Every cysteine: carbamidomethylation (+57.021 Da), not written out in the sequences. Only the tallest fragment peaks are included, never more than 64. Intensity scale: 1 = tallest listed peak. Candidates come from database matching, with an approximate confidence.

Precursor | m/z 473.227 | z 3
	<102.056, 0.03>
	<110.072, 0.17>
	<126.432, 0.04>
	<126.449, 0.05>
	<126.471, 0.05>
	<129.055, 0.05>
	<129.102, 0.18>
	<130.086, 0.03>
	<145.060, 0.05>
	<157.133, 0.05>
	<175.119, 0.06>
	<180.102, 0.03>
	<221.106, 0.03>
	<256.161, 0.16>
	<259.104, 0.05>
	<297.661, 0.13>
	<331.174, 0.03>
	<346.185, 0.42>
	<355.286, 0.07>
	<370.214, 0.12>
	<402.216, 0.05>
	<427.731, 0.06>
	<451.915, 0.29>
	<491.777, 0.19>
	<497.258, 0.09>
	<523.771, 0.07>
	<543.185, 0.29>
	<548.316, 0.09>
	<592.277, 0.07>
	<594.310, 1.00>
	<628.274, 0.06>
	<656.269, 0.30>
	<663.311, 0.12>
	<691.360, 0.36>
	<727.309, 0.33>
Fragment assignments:
mz,ion
175.119,y1
497.258,y4
594.310,y5
297.661,y5(2+)
691.360,y6
346.185,y6(2+)
543.185,b4
656.269,b5
727.309,b6
663.311,b6-64
628.274,a5
102.056,imm E
110.072,imm H
Suggested sequence: HM(ox)EELAPPGHQR (0.99)
Theoretical neutral mass: 1416.6568 Da
Matched intensity: 65%
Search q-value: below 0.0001
Organism: Sordaria macrospora
Measured neutral mass: 1416.659 Da
Order not shown by the fragments: H1-E4, G9-Q11

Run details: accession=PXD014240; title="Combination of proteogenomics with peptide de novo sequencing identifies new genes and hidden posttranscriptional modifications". Derived from Sordaria macrospora. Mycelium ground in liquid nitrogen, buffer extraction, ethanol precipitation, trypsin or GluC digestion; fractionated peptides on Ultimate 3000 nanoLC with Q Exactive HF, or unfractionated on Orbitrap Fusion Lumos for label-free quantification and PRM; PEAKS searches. Recorded for this sample: strain: R19027 (wild type); genotype: wild type; genome: PRJNA391581; material: mycelium; time: 7 days; medium: BMM liquid medium; method: trypsin digestion, pH 8. The protease used was trypsin.